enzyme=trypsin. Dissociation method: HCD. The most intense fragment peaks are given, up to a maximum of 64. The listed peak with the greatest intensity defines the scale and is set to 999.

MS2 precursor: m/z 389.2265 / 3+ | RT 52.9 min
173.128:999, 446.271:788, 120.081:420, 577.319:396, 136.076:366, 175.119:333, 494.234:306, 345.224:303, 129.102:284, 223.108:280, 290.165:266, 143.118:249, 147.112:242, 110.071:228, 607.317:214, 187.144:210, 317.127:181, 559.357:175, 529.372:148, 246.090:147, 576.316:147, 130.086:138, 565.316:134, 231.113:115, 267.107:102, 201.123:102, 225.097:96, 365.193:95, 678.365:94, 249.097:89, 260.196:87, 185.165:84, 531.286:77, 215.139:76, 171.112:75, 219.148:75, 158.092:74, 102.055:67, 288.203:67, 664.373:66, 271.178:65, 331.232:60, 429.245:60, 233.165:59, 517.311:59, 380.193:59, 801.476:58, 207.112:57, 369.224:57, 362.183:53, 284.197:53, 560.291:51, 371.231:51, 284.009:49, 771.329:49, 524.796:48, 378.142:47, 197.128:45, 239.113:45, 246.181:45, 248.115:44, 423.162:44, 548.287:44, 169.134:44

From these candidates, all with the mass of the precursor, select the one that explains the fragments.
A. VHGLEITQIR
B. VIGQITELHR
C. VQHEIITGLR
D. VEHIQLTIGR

The answer is C. The counts of b and y ions that match are 3 for A, 1 for B, 9 for C and 5 for D.

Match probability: 99%
Matched peaks:
446.271: y4
175.119: y1
494.234: b4
345.224: y3
110.071: imm. H
607.317: b5
559.357: y5
365.193: b3
158.092: y1-17
102.055: imm. E
288.203: y2
271.178: y2-17
429.245: y4-17
380.193: internal-HEI
801.476: y7
362.183: internal-HEI-18
524.796: y9-18^2